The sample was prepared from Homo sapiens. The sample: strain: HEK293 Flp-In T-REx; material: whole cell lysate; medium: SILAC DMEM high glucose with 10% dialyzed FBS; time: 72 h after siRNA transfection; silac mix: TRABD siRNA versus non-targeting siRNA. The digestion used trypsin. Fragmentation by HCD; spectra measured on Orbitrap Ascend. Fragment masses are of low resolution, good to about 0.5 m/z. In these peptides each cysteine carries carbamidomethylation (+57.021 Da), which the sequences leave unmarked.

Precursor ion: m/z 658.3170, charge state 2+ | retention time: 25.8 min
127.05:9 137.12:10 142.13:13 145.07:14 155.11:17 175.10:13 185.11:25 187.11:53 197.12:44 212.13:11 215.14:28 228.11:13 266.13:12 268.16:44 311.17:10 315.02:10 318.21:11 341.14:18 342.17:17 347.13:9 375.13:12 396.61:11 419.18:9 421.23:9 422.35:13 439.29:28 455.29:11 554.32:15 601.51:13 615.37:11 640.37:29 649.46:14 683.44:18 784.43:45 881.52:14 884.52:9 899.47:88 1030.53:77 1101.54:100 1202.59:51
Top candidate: ITAMDTEDQGVK(+8)
Certainty: 0.99
Modifications: a heavy SILAC label on K12 | Elemental formula: C47[13C]6H90N12[15N]2O22S | Mass error: -1.7 ppm | Explained intensity: 72% | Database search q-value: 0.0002 | Neutral mass: 1314.619 Da
Fragment matches:
127.05 9 unassigned
137.12 10 y1-H2O
142.13 13 unassigned
145.07 14 unassigned
155.11 17 y1
175.10 13 unassigned
185.11 25 unassigned
187.11 53 a2
197.12 44 b2-H2O
212.13 11 unassigned
215.14 28 b2
228.11 13 unassigned
266.13 12 unassigned
268.16 44 b3-H2O
311.17 10 y3
315.02 10 unassigned
318.21 11 unassigned
341.14 18 unassigned
342.17 17 unassigned
347.13 9 unassigned
375.13 12 unassigned
396.61 11 unassigned
419.18 9 unassigned
421.23 9 y4-H2O
422.35 13 y4-NH3
439.29 28 y4
455.29 11 unassigned
554.32 15 y5
601.51 13 unassigned
615.37 11 b6-H2O
640.37 29 unassigned
649.46 14 prec-H2O 2+
683.44 18 y6
784.43 45 y7
881.52 14 y8-H2O
884.52 9 unassigned
899.47 88 y8
1030.53 77 y9
1101.54 100 y10
1202.59 51 y11